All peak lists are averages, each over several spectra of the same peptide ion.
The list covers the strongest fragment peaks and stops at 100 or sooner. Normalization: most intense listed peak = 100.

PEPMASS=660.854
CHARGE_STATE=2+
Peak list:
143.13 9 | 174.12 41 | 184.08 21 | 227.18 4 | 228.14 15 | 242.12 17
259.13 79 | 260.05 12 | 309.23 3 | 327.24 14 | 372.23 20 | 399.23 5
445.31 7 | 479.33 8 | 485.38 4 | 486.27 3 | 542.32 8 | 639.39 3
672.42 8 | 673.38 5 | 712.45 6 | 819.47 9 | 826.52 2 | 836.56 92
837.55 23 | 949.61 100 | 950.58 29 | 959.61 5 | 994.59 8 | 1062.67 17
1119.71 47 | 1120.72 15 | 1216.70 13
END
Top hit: NSGLLNMLSLMK
Confidence: strong, 90%
Modifications: none
Calculated monoisotopic mass: 1319.6941 Da
Intensity explained: 80%
Cleavages seen: 4 of 11
Order not fixed by the main ion series: N1-S2, N6-K12
Ion assignments: {"174.12": "a2", "184.08": "b2-H2O", "242.12": "b3-NH3", "259.13": "b3", "372.23": "b4", "485.38": "b5", "712.45": "b7-H2O", "819.47": "y7-NH3", "826.52": "b8-NH3", "836.56": "y7", "837.55": "y7+i", "949.61": "y8", "950.58": "y8+i", "1062.67": "y9", "1119.71": "y10", "1120.72": "y10+i"}

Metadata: The sample was obtained from Zea mays. Fragmentation method: HCD. Fragment masses are of low resolution, good to about 0.5 m/z.